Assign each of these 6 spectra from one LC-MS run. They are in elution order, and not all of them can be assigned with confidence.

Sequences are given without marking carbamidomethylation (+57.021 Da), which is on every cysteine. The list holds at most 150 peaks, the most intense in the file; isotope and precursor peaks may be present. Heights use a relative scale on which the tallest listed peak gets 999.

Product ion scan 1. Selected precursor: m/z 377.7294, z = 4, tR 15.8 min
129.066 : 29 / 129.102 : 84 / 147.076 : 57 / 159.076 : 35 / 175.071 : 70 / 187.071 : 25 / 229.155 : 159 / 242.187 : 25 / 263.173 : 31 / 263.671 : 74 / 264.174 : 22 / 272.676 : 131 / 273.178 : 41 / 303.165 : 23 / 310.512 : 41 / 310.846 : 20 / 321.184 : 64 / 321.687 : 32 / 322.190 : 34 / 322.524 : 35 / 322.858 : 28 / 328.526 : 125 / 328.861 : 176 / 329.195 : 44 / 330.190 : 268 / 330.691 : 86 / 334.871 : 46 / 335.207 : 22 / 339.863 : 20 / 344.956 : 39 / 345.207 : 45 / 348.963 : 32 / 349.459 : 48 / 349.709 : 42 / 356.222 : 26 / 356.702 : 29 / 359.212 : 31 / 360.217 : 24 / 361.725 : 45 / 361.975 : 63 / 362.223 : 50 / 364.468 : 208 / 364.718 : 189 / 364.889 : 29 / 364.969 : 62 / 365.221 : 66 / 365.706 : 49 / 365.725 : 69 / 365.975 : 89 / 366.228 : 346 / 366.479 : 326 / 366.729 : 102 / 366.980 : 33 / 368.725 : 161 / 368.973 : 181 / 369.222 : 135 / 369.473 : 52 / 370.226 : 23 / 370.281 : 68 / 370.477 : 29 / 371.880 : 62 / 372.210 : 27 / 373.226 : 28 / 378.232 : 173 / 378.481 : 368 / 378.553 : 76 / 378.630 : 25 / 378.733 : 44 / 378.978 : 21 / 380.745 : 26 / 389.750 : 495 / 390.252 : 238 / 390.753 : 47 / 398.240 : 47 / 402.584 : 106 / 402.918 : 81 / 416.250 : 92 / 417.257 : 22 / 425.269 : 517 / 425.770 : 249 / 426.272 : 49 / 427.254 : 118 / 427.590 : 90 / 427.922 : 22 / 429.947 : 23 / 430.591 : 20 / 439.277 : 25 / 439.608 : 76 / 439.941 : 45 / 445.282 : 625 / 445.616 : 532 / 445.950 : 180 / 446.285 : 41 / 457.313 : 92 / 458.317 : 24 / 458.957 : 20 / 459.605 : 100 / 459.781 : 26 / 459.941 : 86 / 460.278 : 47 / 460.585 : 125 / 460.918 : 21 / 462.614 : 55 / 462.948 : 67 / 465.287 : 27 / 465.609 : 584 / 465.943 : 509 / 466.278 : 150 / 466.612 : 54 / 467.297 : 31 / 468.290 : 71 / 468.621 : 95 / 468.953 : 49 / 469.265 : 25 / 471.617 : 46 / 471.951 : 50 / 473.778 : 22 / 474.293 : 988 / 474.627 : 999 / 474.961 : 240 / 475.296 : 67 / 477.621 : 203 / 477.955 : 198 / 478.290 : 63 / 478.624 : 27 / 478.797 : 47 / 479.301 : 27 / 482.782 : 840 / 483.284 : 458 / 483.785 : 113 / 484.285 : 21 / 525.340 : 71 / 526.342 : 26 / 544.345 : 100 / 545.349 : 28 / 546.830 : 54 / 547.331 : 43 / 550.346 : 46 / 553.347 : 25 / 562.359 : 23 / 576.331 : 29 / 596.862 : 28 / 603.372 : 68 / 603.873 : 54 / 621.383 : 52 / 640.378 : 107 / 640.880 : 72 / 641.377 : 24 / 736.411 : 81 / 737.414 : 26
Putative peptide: SSKLKDAPRPAKPL
Probability correct: 99%
Also possible: -
Peak identities: 474.627 -> y13³⁺ iso1, 474.293 -> y13³⁺, 482.782 -> y9²⁺, 445.282 -> y12³⁺, 445.616 -> y12³⁺ iso1, 425.269 -> y8²⁺, 389.750 -> y7²⁺, 483.284 -> y9²⁺ iso1, 330.190 -> b6²⁺, 425.770 -> y8²⁺ iso1, 474.961 -> y13³⁺ iso2, 390.252 -> y7²⁺ iso1, 445.950 -> y12³⁺ iso2, 229.155 -> y2, 272.676 -> b5²⁺, 328.526 -> b9³⁺, 427.254 -> b12³⁺, 483.785 -> y9²⁺ iso2, 640.378 -> b12²⁺, 402.584 -> y11³⁺, 544.345 -> b5, 459.605 -> b13³⁺, 457.313 -> int(SKLK), 416.250 -> b4, 427.590 -> b12³⁺ iso1, 459.941 -> b13³⁺ iso1, 330.691 -> b6²⁺ iso1, 402.918 -> y11³⁺ iso1, 263.671 -> b5-H2O²⁺, 640.880 -> b12²⁺ iso1, 525.340 -> y5, 175.071 -> b2, 370.281 -> int(KLK), 603.372 -> y11²⁺, 475.296 -> y13³⁺ iso3, 321.184 -> b6-H2O²⁺, 147.076 -> a2, 603.873 -> y11²⁺ iso1, 546.830 -> y10²⁺, 365.706 -> b7²⁺, 426.272 -> y8²⁺ iso2, 390.753 -> y7²⁺ iso2, 398.240 -> b4-H2O, 460.278 -> b13³⁺ iso2, 550.346 -> int(PRPAK), 547.331 -> y10²⁺ iso1, 273.178 -> b5²⁺ iso1, 446.285 -> y12³⁺ iso3, 159.076 -> int(DA-CO), 321.687 -> b6-H2O²⁺ iso1, 263.173 -> y5²⁺, 576.331 -> b11²⁺, 356.702 -> b7-H2O²⁺, 364.889 -> y10³⁺, 373.226 -> prec-H2O⁴⁺, 545.349 -> b5 iso1, 526.342 -> y5 iso1, 242.187 -> int(KL), 187.071 -> int(DA), 458.317 -> int(SKLK) iso1, 641.377 -> b12²⁺ iso2, 303.165 -> b3, 473.778 -> y9-H2O²⁺, 417.257 -> b4 iso1, 264.174 -> b5-H2O²⁺ iso1, 427.922 -> b12³⁺ iso2, 484.285 -> y9²⁺ iso3

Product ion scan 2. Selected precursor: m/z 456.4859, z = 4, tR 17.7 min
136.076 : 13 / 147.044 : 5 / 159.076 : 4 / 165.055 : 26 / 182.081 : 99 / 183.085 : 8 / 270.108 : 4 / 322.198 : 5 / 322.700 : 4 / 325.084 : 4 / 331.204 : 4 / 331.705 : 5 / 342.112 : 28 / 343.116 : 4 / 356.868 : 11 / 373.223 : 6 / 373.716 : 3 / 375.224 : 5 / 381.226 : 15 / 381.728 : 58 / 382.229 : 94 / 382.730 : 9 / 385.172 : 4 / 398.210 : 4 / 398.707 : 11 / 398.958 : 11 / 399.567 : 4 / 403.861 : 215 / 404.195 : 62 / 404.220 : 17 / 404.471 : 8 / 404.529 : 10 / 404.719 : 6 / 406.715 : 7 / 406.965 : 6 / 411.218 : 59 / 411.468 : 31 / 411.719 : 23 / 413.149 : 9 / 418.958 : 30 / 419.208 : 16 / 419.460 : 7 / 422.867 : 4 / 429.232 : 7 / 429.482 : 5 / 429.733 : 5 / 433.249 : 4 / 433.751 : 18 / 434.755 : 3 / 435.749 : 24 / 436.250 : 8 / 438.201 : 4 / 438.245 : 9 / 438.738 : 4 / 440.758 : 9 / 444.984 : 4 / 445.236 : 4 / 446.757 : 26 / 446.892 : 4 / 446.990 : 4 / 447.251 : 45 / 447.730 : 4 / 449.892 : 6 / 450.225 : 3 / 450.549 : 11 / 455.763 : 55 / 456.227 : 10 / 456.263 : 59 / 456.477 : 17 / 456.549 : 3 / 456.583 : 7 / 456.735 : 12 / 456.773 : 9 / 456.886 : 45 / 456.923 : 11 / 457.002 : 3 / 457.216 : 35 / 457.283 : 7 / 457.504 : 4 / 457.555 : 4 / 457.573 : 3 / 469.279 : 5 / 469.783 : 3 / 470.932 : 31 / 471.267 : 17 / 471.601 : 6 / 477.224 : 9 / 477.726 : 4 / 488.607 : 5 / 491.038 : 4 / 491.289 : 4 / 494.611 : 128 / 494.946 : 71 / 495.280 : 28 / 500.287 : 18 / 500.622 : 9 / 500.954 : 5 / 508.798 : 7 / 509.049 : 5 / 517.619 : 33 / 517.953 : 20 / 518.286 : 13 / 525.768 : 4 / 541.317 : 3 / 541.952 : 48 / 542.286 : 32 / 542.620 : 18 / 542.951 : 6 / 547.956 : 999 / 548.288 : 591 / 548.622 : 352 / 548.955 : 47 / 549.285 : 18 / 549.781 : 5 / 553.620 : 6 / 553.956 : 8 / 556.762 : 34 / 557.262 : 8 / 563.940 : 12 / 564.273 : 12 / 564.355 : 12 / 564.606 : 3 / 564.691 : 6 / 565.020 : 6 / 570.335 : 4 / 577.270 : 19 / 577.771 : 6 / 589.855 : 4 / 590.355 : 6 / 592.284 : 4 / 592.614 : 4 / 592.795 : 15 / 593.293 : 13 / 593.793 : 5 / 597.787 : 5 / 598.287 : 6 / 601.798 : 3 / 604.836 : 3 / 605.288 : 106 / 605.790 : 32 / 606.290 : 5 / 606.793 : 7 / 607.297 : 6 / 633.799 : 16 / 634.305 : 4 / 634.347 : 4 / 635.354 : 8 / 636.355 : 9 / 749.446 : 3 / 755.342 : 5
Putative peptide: ASRKRGVDPTKDVACY
Probability correct: 90%
Also possible: -
Peak identities: 547.956 -> b15³⁺, 548.288 -> b15³⁺ iso1, 548.622 -> b15³⁺ iso2, 494.611 -> b14³⁺, 182.081 -> y1, 494.946 -> b14³⁺ iso1, 548.955 -> b15³⁺ iso3, 470.932 -> b13³⁺, 495.280 -> b14³⁺ iso2, 342.112 -> y2, 435.749 -> b8²⁺, 471.267 -> b13³⁺ iso1, 136.076 -> imm. Y, 356.868 -> b10³⁺, 413.149 -> y3, 477.224 -> y8²⁺, 436.250 -> b8²⁺ iso1, 183.085 -> y1 iso1, 471.601 -> b13³⁺ iso2, 755.342 -> y6, 159.076 -> b2, 477.726 -> y8²⁺ iso1, 343.116 -> y2 iso1, 399.567 -> b11³⁺

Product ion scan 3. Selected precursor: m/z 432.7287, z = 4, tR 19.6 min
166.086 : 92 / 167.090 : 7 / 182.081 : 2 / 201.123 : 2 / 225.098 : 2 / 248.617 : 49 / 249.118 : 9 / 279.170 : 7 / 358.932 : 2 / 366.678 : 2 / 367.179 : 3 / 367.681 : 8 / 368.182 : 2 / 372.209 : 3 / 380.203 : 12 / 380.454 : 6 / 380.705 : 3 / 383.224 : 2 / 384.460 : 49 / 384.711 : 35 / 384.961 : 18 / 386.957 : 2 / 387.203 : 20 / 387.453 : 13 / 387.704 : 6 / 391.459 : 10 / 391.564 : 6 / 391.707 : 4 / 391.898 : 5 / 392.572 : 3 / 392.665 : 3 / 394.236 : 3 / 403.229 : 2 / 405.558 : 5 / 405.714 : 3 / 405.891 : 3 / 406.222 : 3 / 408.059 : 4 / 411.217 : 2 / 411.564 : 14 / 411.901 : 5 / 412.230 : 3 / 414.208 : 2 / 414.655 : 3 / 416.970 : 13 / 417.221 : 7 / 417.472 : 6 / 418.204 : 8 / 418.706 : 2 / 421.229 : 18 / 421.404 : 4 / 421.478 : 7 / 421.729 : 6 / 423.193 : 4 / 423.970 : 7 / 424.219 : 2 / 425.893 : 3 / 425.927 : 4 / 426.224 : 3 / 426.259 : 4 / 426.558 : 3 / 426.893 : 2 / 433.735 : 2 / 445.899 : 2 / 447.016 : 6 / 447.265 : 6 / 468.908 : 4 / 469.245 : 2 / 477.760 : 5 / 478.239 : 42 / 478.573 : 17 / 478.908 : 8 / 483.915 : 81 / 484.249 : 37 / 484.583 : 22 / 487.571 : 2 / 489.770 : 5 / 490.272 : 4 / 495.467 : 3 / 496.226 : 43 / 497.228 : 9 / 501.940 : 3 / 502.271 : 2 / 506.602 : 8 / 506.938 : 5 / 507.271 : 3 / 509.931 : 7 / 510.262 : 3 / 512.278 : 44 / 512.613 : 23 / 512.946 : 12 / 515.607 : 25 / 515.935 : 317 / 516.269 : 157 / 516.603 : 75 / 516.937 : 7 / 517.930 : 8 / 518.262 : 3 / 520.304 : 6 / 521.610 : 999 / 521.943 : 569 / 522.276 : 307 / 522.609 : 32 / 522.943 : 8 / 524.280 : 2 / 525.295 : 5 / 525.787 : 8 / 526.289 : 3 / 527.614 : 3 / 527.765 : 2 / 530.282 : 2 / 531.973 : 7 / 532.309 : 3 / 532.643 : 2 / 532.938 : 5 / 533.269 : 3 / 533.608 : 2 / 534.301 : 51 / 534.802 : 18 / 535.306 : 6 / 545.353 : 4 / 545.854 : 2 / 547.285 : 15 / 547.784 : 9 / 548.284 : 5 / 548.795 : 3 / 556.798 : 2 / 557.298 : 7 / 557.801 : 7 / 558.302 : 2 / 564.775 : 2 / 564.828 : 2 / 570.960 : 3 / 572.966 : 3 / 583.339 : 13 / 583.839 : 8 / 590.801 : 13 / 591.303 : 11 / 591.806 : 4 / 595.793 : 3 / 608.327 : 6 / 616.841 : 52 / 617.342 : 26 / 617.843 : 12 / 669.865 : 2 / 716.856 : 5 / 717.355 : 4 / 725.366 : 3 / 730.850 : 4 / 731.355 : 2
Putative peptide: SHRDPSARKSGVGNIF
Probability correct: 60%
Also possible: -
Peak identities: 521.610 -> b15³⁺, 521.943 -> b15³⁺ iso1, 522.276 -> b15³⁺ iso2, 166.086 -> y1, 483.915 -> b14³⁺, 616.841 -> y12²⁺, 248.617 -> b4²⁺, 496.226 -> b4, 484.249 -> b14³⁺ iso1, 522.609 -> b15³⁺ iso3, 617.342 -> y12²⁺ iso1, 484.583 -> b14³⁺ iso2, 411.564 -> y12³⁺, 617.843 -> y12²⁺ iso2, 249.118 -> b4²⁺ iso1, 497.228 -> b4 iso1, 167.090 -> y1 iso1, 279.170 -> y2, 608.327 -> y12-NH3²⁺, 716.856 -> b14-NH3²⁺, 411.901 -> y12³⁺ iso1, 717.355 -> b14-NH3²⁺ iso1, 501.940 -> y14³⁺, 725.366 -> b14²⁺, 412.230 -> int(PSAR), 445.899 -> b13³⁺, 502.271 -> y14³⁺ iso1, 225.098 -> b2

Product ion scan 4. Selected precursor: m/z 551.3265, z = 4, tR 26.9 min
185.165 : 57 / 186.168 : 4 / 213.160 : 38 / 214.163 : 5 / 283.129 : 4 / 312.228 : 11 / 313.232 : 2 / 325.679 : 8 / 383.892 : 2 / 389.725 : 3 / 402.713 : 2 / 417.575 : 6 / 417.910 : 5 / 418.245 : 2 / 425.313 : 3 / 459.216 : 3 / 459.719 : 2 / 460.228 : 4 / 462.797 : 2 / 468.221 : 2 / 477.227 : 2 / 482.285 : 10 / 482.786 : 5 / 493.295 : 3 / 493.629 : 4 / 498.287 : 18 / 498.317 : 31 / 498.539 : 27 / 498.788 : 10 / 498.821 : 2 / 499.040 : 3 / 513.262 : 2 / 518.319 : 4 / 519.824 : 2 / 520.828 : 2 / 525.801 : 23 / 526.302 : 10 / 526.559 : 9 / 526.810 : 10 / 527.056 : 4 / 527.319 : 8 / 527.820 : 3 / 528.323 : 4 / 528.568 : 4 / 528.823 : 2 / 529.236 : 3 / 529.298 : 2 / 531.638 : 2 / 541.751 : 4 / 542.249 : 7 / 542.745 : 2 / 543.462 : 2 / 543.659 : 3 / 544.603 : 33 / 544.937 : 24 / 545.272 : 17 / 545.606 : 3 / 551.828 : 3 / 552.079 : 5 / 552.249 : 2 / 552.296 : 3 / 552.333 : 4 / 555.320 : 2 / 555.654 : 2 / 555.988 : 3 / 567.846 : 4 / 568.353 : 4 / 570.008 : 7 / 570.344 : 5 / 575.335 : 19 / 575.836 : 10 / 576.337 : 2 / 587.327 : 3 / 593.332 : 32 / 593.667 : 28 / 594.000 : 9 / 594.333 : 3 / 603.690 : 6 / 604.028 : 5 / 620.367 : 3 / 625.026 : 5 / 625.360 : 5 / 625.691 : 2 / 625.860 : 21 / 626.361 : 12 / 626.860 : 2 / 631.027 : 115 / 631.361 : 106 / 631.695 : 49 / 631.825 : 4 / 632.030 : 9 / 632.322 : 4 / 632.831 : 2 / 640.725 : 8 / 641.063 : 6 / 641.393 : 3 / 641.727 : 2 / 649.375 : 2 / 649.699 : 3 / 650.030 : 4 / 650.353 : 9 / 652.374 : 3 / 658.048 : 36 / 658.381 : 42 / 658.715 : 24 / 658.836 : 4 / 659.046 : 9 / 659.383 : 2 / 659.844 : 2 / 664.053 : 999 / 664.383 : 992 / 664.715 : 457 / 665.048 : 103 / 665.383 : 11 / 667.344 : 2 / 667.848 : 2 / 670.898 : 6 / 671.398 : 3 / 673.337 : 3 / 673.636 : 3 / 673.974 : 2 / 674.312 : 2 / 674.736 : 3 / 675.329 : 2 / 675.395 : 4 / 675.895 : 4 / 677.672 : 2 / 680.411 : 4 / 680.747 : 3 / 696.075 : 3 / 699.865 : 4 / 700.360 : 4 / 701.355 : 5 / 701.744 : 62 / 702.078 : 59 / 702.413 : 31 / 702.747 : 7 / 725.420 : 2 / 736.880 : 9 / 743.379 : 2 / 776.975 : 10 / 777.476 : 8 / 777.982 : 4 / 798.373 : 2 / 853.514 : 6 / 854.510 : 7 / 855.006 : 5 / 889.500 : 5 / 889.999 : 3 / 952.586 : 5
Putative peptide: VIVINADKVTVSGKKPAAKTY
Probability correct: 90%
Also possible: -
Peak identities: 664.053 -> y19³⁺, 664.383 -> y19³⁺ iso1, 664.715 -> y19³⁺ iso2, 631.027 -> y18³⁺, 631.361 -> y18³⁺ iso1, 665.048 -> y19³⁺ iso3, 701.744 -> y20³⁺, 702.078 -> y20³⁺ iso1, 185.165 -> a2, 631.695 -> y18³⁺ iso2, 213.160 -> b2, 593.332 -> y17³⁺, 702.413 -> y20³⁺ iso2, 593.667 -> y17³⁺ iso1, 498.539 -> y19⁴⁺ iso1, 525.801 -> y10²⁺, 625.860 -> y12²⁺, 575.335 -> y11²⁺, 498.287 -> y19⁴⁺, 626.361 -> y12²⁺ iso1, 312.228 -> b3, 575.836 -> y11²⁺ iso1, 526.810 -> y20⁴⁺ iso1, 526.302 -> y10²⁺ iso1, 776.975 -> b15²⁺, 498.788 -> y19⁴⁺ iso2, 482.285 -> y9²⁺, 526.559 -> y20⁴⁺, 594.000 -> y17³⁺ iso2, 632.030 -> y18³⁺ iso3, 650.353 -> y6, 325.679 -> y6²⁺, 527.319 -> b10²⁺, 640.725 -> b19³⁺, 777.476 -> b15²⁺ iso1, 702.747 -> y20³⁺ iso3, 854.510 -> b8 iso1, 853.514 -> b8, 641.063 -> b19³⁺ iso1, 417.575 -> y12³⁺, 482.786 -> y9²⁺ iso1, 889.500 -> y17²⁺, 214.163 -> b2 iso1, 417.910 -> y12³⁺ iso1, 952.586 -> b9, 675.395 -> y13²⁺, 675.895 -> y13²⁺ iso1, 568.353 -> b11-H2O²⁺ iso1, 186.168 -> a2 iso1, 283.129 -> y2, 777.982 -> b15²⁺ iso2, 518.319 -> b15³⁺, 527.056 -> y20⁴⁺ iso2, 567.846 -> b11-H2O²⁺, 493.629 -> y14³⁺ iso1, 528.323 -> b10²⁺ iso2, 425.313 -> b4, 499.040 -> y19⁴⁺ iso3, 594.333 -> y17³⁺ iso3, 527.820 -> b10²⁺ iso1, 493.295 -> y14³⁺, 620.367 -> b12²⁺, 641.393 -> b19³⁺ iso2, 389.725 -> y7²⁺, 555.988 -> y16³⁺ iso2, 889.999 -> y17²⁺ iso1, 725.420 -> b7, 383.892 -> y11³⁺, 576.337 -> y11²⁺ iso2, 555.654 -> y16³⁺ iso1, 418.245 -> y12³⁺ iso2, 531.638 -> y15³⁺, 641.727 -> b19³⁺ iso3, 626.860 -> y12²⁺ iso2, 313.232 -> b3 iso1, 528.823 -> b10²⁺ iso3, 555.320 -> y16³⁺

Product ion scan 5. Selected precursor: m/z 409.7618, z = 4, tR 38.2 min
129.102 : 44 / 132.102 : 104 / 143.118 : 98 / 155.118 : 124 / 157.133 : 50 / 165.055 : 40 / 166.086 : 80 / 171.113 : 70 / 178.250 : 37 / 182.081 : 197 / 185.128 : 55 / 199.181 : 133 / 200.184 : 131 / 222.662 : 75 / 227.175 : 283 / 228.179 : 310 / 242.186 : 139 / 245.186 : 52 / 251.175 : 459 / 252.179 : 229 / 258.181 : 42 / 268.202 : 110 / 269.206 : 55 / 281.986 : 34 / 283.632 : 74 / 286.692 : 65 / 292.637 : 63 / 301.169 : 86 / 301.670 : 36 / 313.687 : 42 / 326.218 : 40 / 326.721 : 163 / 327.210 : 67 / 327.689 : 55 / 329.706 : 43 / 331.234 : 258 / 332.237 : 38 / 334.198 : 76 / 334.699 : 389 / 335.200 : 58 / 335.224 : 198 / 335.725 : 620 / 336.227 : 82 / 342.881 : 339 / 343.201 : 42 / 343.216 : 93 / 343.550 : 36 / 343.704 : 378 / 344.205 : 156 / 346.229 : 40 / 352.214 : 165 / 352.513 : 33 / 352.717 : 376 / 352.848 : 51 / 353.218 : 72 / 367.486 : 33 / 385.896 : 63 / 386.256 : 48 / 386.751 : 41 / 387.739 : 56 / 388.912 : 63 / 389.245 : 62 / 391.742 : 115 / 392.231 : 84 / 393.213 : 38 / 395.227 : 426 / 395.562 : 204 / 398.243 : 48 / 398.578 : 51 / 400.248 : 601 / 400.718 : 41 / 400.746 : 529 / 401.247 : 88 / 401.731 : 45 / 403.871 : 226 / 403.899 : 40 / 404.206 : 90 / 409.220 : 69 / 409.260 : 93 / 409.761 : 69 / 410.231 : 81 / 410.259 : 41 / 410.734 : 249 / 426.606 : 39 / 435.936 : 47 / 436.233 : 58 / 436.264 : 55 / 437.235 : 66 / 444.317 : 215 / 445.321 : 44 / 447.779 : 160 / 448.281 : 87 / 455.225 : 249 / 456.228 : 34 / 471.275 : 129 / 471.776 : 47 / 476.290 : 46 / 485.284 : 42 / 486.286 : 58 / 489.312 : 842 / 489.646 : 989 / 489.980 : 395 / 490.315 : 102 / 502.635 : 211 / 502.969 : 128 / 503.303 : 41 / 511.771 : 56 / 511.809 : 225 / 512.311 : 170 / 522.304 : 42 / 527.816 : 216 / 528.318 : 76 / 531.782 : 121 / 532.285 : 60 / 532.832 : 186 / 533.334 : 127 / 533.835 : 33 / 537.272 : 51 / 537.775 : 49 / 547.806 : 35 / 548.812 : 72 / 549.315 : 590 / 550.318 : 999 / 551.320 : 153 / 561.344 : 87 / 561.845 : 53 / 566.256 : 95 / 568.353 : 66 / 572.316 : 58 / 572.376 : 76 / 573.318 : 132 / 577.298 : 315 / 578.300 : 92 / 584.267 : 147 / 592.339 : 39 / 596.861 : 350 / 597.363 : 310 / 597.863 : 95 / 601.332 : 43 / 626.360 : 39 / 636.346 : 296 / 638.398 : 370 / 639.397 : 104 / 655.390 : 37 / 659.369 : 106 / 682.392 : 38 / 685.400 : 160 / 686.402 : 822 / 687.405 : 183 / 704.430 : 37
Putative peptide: AVPRKAKEAIGAIAKL
Probability correct: 90%
Also possible: -
Peak identities: 489.646 -> y14³⁺ iso1, 489.312 -> y14³⁺, 489.980 -> y14³⁺ iso2, 596.861 -> b12²⁺, 597.363 -> b12²⁺ iso1, 331.234 -> y3, 444.317 -> y4, 532.832 -> b10²⁺, 242.186 -> y2-H2O, 533.334 -> b10²⁺ iso1, 132.102 -> y1, 490.315 -> y14³⁺ iso3, 143.118 -> a2, 597.863 -> b12²⁺ iso2, 561.344 -> b11²⁺, 572.376 -> y6, 222.662 -> y4²⁺, 171.113 -> b2, 409.761 -> prec⁴⁺, 286.692 -> y6²⁺, 561.845 -> b11²⁺ iso1, 398.578 -> b12³⁺ iso1, 398.243 -> b12³⁺, 435.936 -> b13³⁺, 476.290 -> b9²⁺, 445.321 -> y4 iso1, 258.181 -> y5²⁺, 332.237 -> y3 iso1, 533.835 -> b10²⁺ iso2

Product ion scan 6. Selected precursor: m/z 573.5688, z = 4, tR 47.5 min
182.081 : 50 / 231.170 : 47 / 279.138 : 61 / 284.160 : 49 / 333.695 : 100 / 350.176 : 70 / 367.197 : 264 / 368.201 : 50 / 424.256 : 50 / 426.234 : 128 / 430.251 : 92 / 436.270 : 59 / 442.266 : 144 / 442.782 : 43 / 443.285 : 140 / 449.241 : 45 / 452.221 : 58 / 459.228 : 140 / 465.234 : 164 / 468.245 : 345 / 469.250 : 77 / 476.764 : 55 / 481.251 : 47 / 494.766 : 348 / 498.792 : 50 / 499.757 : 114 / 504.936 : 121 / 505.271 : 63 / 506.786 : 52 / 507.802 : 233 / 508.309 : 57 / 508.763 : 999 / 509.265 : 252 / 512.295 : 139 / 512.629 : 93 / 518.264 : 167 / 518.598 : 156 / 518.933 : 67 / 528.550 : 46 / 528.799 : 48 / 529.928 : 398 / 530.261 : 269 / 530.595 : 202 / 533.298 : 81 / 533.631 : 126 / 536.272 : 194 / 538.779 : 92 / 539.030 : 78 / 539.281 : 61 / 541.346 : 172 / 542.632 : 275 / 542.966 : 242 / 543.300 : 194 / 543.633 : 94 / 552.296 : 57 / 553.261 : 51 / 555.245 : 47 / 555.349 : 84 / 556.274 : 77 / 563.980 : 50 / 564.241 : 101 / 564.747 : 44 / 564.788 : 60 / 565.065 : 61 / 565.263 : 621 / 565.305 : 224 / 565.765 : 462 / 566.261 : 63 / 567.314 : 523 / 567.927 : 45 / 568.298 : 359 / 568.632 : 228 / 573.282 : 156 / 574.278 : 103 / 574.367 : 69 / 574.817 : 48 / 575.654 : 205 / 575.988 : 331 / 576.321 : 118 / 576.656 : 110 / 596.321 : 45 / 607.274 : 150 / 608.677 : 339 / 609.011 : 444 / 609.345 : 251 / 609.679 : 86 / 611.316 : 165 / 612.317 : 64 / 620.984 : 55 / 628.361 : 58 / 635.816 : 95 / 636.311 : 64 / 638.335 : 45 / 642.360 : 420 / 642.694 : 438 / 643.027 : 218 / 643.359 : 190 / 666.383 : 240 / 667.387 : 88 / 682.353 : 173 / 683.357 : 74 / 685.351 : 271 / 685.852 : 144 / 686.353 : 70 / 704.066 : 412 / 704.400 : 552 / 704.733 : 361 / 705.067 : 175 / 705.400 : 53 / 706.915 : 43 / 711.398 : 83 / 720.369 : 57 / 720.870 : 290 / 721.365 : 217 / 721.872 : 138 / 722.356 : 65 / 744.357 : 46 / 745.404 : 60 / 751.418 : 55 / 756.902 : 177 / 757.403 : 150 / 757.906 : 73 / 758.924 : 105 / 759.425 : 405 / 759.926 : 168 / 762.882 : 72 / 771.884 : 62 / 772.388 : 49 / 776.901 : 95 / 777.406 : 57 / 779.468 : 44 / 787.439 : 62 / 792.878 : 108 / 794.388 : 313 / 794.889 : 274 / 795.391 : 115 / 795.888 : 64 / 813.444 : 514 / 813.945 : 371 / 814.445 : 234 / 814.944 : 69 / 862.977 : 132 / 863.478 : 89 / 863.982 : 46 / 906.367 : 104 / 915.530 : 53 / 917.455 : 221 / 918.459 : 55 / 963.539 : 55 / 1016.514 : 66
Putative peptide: QGVKVSNRLATTPCIVVTGKY
Probability correct: 90%
Also possible: -
Peak identities: 704.400 -> b20³⁺ iso1, 567.314 -> y5, 813.444 -> b15²⁺, 609.011 -> b17³⁺ iso1, 642.694 -> b18³⁺ iso1, 642.360 -> b18³⁺, 704.066 -> b20³⁺, 813.945 -> b15²⁺ iso1, 704.733 -> b20³⁺ iso2, 468.245 -> y4, 608.677 -> b17³⁺, 575.988 -> b16³⁺ iso1, 542.632 -> b15³⁺, 367.197 -> y3, 609.345 -> b17³⁺ iso2, 542.966 -> b15³⁺ iso1, 666.383 -> y6, 814.445 -> b15²⁺ iso2, 643.027 -> b18³⁺ iso2, 575.654 -> b16³⁺, 543.300 -> b15³⁺ iso2, 643.359 -> b18³⁺ iso3, 756.902 -> b14²⁺, 705.067 -> b20³⁺ iso3, 611.316 -> y11-NH3²⁺, 757.403 -> b14²⁺ iso1, 862.977 -> b16²⁺, 504.936 -> b14³⁺, 576.321 -> b16³⁺ iso2, 576.656 -> b16³⁺ iso3, 333.695 -> y6²⁺, 543.633 -> b15³⁺ iso3, 863.478 -> b16²⁺ iso1, 667.387 -> y6 iso1, 609.679 -> b17³⁺ iso3, 469.250 -> y4 iso1, 757.906 -> b14²⁺ iso2, 814.944 -> b15²⁺ iso3, 505.271 -> b14³⁺ iso1, 628.361 -> b12²⁺, 368.201 -> y3 iso1, 182.081 -> y1, 284.160 -> y5²⁺, 863.982 -> b16²⁺ iso2, 779.468 -> y7

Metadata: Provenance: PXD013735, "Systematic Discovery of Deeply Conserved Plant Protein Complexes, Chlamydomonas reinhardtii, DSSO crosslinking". Material from Chlamydomonas reinhardtii was analysed. Native lysate fractionated on BioSep SEC-s-4000; fractions crosslinked with 0.5 mM DSSO for 1 h, ultrafiltered, reduced/alkylated, digested with trypsin or chymotrypsin, C18 desalted; Orbitrap Fusion Lumos, 135 min data-dependent MS2 (CID) and MS3 (HCD) crosslink method. Recorded for this sample: run type: fraction series; strain: UTEX 90; material: whole-cell native extract; treatment: DSSO crosslinking (0.5 mM, 1 hour); extract: size exclusion chromatography fraction of native extract; fraction: SEC fraction 14. The protease used was chymotrypsin. Spectra were acquired by CID fragmentation; the instrument was Orbitrap Fusion Lumos.